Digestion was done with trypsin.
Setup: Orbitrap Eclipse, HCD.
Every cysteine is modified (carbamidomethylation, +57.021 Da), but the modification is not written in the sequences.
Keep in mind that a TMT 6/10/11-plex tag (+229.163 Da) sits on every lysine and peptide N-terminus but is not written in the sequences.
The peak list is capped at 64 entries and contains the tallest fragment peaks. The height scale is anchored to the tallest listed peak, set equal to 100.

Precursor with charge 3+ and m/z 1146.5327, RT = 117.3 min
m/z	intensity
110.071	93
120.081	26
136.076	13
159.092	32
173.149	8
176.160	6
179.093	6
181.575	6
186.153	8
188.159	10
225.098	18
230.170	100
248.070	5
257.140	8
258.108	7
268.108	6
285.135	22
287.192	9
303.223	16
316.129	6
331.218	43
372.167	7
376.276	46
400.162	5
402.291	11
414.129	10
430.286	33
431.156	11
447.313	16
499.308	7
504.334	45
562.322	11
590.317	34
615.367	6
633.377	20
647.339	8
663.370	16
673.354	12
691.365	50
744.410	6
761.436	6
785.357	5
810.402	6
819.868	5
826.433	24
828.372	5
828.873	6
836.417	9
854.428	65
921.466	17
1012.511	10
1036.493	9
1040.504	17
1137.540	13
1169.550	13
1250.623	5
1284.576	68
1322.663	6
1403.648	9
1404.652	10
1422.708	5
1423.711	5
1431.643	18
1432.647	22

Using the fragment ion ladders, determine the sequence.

For precursor m/z 1146.5327 and charge 3+: neutral mass 3436.576 Da.

From a start of water plus a proton (19.018), the y ions read from the C-terminal end:
y1 376.276: +357.258 = K(+229.16)
y2 447.313: +71.037 = A
y3 504.334: +57.021 = G
y4 633.377: +129.043 = E
y5 761.436: +128.059 = Q
y6 921.466: +160.030 = C(+57.02)
y7 1036.493: +115.027 = D
y8 1137.540: +101.047 = T
y9 1250.623: +113.083 = L/I
y11 1422.708: +172.085 = a gap (could be A + T, in either order)
Whole peptide (MH+) minus the last y ion: 2014.88 = an unresolved gap

b series, reading in from the N-terminus, initial value a proton (1.007):
b1 331.218: +330.211 = T with the terminal +229.16
b2 430.286: +99.068 = V
b3 590.317: +160.031 = C(+57.02)
b4 691.365: +101.048 = T
b5 854.428: +163.063 = Y
b6 1040.504: +186.076 = W
b7 1169.550: +129.046 = E
b8 1284.576: +115.026 = D
b9 1431.643: +147.067 = F

b 1431.643 plus y 1422.708 differs from the neutral mass plus two protons by 584.24 = an unresolved gap

These singly charged ions give only part of the sequence: TVCTYWEDF(584.24 Da)(172.085 Da)LTDCQEGAK. Mass does not tell L from I, so L stands for either.

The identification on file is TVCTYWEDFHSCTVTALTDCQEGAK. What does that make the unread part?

Gap 584.24 -> HSC[+57.0215]TV (584.238)
Gap 172.085 -> TA (172.085)
Peptide mass: 3436.578 Da (calculated).

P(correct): 0.99
Fragment assignments:
imm(H) 110.071
imm(F) 120.081
imm(Y) 136.076
imm(W) 159.092
int(HS) 225.098
tag ion 230.170
int(SC) 248.070
int(FH-CO) 257.140
int(QE) 258.108
int(FH) 285.135
a1 303.223
int(WE) 316.129
b1 331.218
int(FHS) 372.167
y1 376.276
int(DFH) 400.162
a2 402.291
b2 430.286
int(WED) 431.156
y2 447.313
y3 504.334
a3 562.322
b3 590.317
y4-H2O 615.367
y4 633.377
a4 663.370
b4-H2O 673.354
b4 691.365
y5-NH3 744.410
y5 761.436
a5 826.433
b11 2+ 828.372
b11 2+ 13C 828.873
b5-H2O 836.417
b5 854.428
y6 921.466
a6 1012.511
y7 1036.493
b6 1040.504
y8 1137.540
b7 1169.550
y9 1250.623
b8 1284.576
a9 1403.648
a9 13C 1404.652
y11 1422.708
y11 13C 1423.711
b9 1431.643
b9 13C 1432.647